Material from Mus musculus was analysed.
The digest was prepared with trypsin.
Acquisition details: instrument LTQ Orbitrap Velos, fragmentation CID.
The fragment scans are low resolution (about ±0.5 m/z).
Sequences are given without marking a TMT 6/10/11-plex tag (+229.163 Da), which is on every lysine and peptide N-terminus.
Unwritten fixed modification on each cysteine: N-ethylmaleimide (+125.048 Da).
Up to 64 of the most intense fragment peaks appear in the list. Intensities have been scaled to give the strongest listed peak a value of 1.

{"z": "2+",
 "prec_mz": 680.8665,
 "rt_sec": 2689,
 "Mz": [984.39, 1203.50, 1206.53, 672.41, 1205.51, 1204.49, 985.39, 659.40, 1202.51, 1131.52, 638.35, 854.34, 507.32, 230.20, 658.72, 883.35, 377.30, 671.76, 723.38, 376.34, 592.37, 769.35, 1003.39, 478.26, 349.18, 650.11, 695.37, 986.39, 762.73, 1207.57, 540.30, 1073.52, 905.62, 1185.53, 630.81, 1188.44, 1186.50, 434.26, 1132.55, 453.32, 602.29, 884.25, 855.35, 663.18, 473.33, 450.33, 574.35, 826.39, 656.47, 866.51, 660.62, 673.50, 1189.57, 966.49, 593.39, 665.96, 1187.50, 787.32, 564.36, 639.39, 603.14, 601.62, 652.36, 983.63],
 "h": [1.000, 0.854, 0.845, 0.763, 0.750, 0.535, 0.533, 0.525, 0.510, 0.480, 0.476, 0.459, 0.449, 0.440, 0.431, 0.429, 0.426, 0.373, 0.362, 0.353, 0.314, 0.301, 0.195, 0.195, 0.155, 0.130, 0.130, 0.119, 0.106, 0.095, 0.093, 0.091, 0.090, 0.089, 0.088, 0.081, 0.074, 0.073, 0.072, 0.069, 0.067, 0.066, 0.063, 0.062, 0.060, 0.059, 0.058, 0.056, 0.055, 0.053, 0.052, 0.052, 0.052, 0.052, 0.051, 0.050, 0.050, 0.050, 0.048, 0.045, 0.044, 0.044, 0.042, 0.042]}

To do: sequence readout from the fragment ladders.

A precursor at m/z 680.8665 with charge 2+ means a neutral mass of 1359.718 Da.

The y series is read from the C-terminus and starts from water plus a proton (19.018):
y1 376.34: +357.32 = K(+229.16)
y2 507.32: +130.98 = M
y3 638.35: +131.03 = M
y4 769.35: +131.00 = M
y5 883.35: +114.00 = N
y6 984.39: +101.04 = T
What is left from the last y ion to MH+: 376.34 = F with the terminal +229.16

b ladder, starting at 1.007 for a proton, read from the N-terminus:
b1 377.30: +376.29 = F with the terminal +229.16
b2 478.26: +100.96 = T
b3 592.37: +114.11 = N
b4 723.38: +131.01 = M
b5 854.34: +130.96 = M
Step from the final b ion to the whole peptide (MH+ - H2O): 488.38 = a gap, perhaps K(+229.16) + M

The peptide that matches is FTNMMMK, with a calculated mass of 1359.712 Da.

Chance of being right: 0.99
Fragment assignments:
* 376.34 = y1
* 507.32 = y2
* 638.35 = y3
* 769.35 = y4
* 883.35 = y5
* 984.39 = y6
* 377.30 = b1
* 478.26 = b2
* 592.37 = b3
* 723.38 = b4
* 854.34 = b5
* 866.51 = y5-NH3
* 966.49 = y6-H2O
* 574.35 = b3-H2O
* 349.18 = a1
* 450.33 = a2
* 564.36 = a3
* 695.37 = a4
* 826.39 = a5
* 671.76 = precursor-H2O++
* 593.39 = b3 13C
* 639.39 = y3 13C
* 855.35 = b5 13C
* 884.25 = y5 13C